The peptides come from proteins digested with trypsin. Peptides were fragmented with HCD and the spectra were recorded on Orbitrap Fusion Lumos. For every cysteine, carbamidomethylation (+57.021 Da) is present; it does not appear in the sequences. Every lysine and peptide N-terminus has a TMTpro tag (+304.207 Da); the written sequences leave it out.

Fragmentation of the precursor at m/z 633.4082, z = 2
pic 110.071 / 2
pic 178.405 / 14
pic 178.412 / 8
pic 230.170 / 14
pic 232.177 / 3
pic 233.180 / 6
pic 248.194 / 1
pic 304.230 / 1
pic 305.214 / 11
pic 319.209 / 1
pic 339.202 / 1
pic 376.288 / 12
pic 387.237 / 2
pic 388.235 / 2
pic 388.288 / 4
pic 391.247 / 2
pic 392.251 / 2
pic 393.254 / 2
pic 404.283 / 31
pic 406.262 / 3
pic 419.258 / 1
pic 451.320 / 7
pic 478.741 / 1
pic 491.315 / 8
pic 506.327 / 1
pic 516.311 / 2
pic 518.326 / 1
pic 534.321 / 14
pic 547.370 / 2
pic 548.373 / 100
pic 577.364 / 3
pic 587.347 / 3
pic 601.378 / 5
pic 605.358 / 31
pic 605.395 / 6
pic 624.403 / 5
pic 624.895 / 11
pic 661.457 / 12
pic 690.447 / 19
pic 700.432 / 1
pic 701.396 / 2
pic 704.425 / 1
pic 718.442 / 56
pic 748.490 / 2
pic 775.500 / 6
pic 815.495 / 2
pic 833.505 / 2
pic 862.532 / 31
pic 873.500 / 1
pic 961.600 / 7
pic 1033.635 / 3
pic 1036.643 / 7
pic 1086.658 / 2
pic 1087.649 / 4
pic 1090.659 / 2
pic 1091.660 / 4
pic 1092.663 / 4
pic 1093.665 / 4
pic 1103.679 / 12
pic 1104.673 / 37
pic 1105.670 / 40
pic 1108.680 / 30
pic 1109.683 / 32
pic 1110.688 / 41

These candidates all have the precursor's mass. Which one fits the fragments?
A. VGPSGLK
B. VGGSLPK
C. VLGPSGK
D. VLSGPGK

(B)
A count of matched b and y ions gives 4 for A, 10 for B, 4 for C and 5 for D.

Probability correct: 0.95
Fragment annotation: 305.214 [cleaved tag], 376.288 [a1], 404.283 [b1], 451.320 [y1], 518.326 [b3], 548.373 [y2], 577.364 [a4], 587.347 [b4-H2O], 605.358 [b4], 624.403 [precursor-H2O(2+)], 624.895 [precursor-NH3(2+)], 661.457 [y3], 690.447 [a5], 700.432 [b5-H2O], 718.442 [b5], 748.490 [y4], 815.495 [b6], 862.532 [y6]